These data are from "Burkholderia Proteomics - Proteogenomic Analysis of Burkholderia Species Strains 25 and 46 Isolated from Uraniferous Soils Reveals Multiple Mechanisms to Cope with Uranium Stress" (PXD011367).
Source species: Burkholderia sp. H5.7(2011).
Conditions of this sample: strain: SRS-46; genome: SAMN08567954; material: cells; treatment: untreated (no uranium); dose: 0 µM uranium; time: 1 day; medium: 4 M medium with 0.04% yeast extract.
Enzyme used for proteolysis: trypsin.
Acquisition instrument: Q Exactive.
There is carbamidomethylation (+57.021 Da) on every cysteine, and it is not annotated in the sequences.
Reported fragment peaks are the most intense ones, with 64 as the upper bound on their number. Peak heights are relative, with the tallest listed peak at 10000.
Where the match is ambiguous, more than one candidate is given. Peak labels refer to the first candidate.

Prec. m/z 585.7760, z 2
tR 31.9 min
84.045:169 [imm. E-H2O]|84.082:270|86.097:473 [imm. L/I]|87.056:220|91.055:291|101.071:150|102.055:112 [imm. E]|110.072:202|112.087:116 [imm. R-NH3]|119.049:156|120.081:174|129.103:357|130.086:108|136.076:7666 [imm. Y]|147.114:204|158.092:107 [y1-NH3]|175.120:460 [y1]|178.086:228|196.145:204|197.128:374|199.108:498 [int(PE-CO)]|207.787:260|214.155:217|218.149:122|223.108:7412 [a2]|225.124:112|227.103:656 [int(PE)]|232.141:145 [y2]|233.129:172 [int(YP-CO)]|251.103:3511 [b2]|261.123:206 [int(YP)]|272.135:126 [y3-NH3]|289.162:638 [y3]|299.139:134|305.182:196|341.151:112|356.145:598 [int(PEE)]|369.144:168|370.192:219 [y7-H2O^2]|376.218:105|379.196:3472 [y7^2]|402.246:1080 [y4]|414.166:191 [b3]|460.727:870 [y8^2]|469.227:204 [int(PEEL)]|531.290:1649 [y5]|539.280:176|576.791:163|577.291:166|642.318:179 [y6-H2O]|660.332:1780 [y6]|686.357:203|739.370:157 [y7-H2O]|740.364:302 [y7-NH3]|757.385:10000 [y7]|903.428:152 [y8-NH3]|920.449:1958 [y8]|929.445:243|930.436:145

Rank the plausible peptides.
SYYPEELGGR
Match probability: 99%
Other possibilities: none